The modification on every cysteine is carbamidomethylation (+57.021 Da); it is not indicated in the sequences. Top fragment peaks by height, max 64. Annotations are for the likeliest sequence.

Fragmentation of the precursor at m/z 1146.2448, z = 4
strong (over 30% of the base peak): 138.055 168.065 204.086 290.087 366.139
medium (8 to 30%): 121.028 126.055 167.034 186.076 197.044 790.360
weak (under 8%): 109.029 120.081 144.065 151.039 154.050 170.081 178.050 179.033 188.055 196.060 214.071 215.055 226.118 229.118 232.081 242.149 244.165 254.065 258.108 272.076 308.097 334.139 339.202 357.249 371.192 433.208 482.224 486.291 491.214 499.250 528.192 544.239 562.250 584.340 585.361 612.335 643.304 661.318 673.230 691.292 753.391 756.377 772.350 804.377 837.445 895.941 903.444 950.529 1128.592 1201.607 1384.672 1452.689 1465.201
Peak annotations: 242.149 (b2) | 371.192 (b3) | 499.250 (b5) | 612.335 (b6) | 837.445 (b8) | 950.529 (b9) | 482.224 (b5-NH3) | 584.340 (a6) | 138.055 (HexNAc fragment oxonium) | 144.065 (HexNAc fragment oxonium) | 168.065 (HexNAc-2H2O oxonium) | 186.076 (HexNAc-H2O oxonium) | 204.086 (HexNAc oxonium) | 290.087 (NeuGc-H2O oxonium) | 308.097 (NeuGc oxonium) | 366.139 (HexHexNAc oxonium) | 528.192 (Hex2HexNAc oxonium) | 1201.607 (Y1 2+) | 1465.201 (Y4 2+) | 226.118 (int(PQ)) | 258.108 (int(QE)) | 339.202 (int(LPQ))
Proposed peptide: LQEGALPQLPPGYPPHSGANR with an N-glycan of about 2383 Da, composition not settled
Confidence in the match: 0.90

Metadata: Sample from Mus musculus. Citrated plasma diluted, heparin affinity chromatography, 2 M NaCl eluate adsorbed on StrataClean beads, on-bead trypsin digestion, yeast enolase spike; nanoLC C18 2 h gradient, Q Exactive top10 data-dependent acquisition, Top3 label-free quantification. The sample: strain: CD1; material: plasma; extract: heparin-bound fraction; health: normal pancreas. The sample was digested using trypsin. Instrument of acquisition: Q Exactive.